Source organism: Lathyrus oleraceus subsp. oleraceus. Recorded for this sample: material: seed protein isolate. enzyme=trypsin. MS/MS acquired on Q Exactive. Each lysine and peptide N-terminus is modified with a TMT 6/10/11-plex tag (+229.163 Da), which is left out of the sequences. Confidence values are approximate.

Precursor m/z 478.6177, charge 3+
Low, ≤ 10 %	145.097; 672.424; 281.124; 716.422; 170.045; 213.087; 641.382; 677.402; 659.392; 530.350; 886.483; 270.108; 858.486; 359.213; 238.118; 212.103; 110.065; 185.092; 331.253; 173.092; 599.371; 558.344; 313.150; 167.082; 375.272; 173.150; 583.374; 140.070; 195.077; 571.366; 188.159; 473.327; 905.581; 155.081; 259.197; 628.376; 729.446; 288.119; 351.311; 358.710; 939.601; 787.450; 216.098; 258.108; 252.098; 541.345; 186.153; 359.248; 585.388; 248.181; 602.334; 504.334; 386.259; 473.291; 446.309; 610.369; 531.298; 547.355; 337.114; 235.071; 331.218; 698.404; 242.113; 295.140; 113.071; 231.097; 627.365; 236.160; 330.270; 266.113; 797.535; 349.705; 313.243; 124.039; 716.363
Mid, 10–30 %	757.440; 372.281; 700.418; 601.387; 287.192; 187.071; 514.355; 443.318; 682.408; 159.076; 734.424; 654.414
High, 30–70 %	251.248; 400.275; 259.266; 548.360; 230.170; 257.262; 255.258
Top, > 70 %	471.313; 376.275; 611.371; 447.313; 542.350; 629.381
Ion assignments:
- 145.097: internal TA-CO
- 155.081: internal TA-H2O
- 159.076: internal AS
- 173.092: internal TA
- 187.071: internal GE
- 213.087: internal ET-H2O
- 216.098: internal SAG
- 230.170: tag ion
- 231.097: internal ET
- 258.108: internal AGE
- 259.197: a_1+
- 270.108: internal GET-H2O
- 287.192: b_1+
- 288.119: internal GET
- 358.710: y_5-H2O++
- 359.248: y_1-NH3+
- 372.281: a_2+
- 376.275: y_1+
- 400.275: b_2+
- 443.318: a_3+
- 447.313: y_2+
- 471.313: b_3+
- 514.355: a_4+
- 530.350: y_3-H2O+
- 542.350: b_4+
- 548.360: y_3+
- 601.387: a_5+
- 611.371: b_5-H2O+
- 629.381: b_5+
- 659.392: y_4-H2O+
- 672.424: a_6+
- 677.402: y_4+
- 682.408: b_6-H2O+
- 700.418: b_6+
- 729.446: a_7+
- 734.424: y_5+
- 757.440: b_7+
- 787.450: y_6-H2O+
- 858.486: a_8+
- 886.483: b_8+
Putative peptide: GLAASAGETAK [confident, 99%]
Chemical formula: C56[13C]8H110N14[15N]2O20
Calculated mass: 1432.8291 Da
Precursor mass error: +1.5 ppm
Explained intensity: 73%
Cleavages seen: 10 of 10
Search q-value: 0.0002
Order not fixed by the main ion series: none